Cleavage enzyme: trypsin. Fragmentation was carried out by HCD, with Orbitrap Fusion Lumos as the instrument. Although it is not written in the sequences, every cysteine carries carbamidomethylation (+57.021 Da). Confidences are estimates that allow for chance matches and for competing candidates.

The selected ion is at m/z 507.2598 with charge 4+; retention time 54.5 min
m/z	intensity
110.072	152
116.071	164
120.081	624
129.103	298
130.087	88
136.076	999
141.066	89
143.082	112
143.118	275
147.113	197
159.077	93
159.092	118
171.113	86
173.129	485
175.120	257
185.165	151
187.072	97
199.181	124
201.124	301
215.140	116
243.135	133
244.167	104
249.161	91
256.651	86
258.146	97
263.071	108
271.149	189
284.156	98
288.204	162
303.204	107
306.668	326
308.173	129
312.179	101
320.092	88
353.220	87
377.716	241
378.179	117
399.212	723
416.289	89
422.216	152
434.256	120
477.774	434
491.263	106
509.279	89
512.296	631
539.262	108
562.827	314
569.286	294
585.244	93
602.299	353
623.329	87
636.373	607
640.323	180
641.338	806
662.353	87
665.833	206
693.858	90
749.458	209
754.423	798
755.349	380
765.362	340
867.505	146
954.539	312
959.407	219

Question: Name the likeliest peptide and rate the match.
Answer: AVHNFADM(+15.99)GLSILEISHR, confident

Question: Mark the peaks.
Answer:
  641.338 y5
  754.423 y6
  399.212 y3
  512.296 y4
  120.081 imm. F
  173.129 int(LS-28)
  477.774 y8(2+)
  755.349 b7
  562.827 y10(2+)
  954.539 y8
  201.124 int(LS)
  569.286 b5
  143.118 a2
  175.120 y1
  377.716 y6(2+)
  959.407 b9
  640.323 b6
  110.072 imm. H
  422.216 b4
  867.505 y7
  243.135 int(LE)
  308.173 b3
  434.256 y7(2+)
  378.179 b7(2+)
  215.140 int(LE-28)
  263.071 int(DM(+15.99))
  491.263 precursor-64(4+)
  312.179 y2
  258.146 int(GLS)
  187.072 int(AD)
  159.077 int(AD-28)
  693.858 y12(2+)
  320.092 int(DM(+15.99)G)
  623.329 y5-18
  256.651 y4(2+)
  171.113 b2

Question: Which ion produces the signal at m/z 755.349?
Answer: The peak at m/z 755.349 is the ion b7, which here means the first 7 residues (AVHNFAD), charge 1+.